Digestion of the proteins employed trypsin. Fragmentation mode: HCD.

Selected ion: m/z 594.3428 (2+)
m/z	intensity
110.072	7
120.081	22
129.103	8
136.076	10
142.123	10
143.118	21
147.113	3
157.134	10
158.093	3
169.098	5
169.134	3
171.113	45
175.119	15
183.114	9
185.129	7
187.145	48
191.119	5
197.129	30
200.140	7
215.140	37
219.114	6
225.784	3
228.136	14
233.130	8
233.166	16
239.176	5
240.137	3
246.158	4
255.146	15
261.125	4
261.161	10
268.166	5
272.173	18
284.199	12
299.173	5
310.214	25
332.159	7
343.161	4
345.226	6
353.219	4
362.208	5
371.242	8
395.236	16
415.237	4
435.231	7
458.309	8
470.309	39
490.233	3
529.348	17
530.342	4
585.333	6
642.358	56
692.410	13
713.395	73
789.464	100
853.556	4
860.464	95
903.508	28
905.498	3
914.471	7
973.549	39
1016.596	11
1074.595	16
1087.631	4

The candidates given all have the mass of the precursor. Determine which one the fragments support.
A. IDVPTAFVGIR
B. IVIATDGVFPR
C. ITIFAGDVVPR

Option C.

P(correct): 99%
Labelled peaks:
y(1): 175.119
y(2): 272.173
y(3): 371.242
y(4): 470.309
y(5): 585.333
y(6): 642.358
y(7): 713.395
y(8): 860.464
y(9): 973.549
y(10): 1074.595
b(2): 215.140
y(1)-NH3: 158.093
y(2)-NH3: 255.146
b(2)-H2O: 197.129
b(3)-H2O: 310.214
a(2): 187.145
int. FA-CO: 191.119
int. FA: 219.114
int. IF-CO: 233.166
int. IF: 261.161
int. AGDV: 343.161
int. TIF: 362.208
imm. F: 120.081